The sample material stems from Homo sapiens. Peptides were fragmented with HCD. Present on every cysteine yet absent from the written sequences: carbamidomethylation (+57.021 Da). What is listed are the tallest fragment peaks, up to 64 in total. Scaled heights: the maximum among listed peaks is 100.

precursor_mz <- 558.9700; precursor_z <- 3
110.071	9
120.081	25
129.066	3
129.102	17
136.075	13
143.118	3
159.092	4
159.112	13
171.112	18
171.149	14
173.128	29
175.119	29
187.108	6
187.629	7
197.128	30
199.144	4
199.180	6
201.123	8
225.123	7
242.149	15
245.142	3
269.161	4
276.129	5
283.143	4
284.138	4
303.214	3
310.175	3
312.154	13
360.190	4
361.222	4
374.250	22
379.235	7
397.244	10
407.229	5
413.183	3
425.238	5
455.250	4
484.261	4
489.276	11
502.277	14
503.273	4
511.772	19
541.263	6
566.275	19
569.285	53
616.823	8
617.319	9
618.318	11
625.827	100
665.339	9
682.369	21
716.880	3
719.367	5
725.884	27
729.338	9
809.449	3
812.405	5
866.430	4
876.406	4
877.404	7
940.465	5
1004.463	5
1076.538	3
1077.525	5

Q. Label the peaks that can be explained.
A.
y_1	175.119
y_2	303.214
y_3	374.250
y_3^2+	187.629
y_4	489.276
y_4^2+	245.142
y_5	618.318
y_6	719.367
y_6^2+	360.190
y_7	866.430
y_8^2+	511.772
y_9^2+	569.285
y_10^2+	625.827
y_11^2+	682.369
y_11^3+	455.250
y_12^2+	725.884
y_12^3+	484.261
b_2	225.123
b_3	312.154
b_4	425.238
b_7	809.449
y_10-H2O^2+	616.823
y_10-NH3^2+	617.319
y_12-H2O^2+	716.880
b_4-H2O	407.229
a_2	197.128
a_4	397.244
internal LS-CO	173.128
internal LS	201.123
immonium F	120.081

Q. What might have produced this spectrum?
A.
  [-17.0265]-QLSLLDRFTEDAKR	90%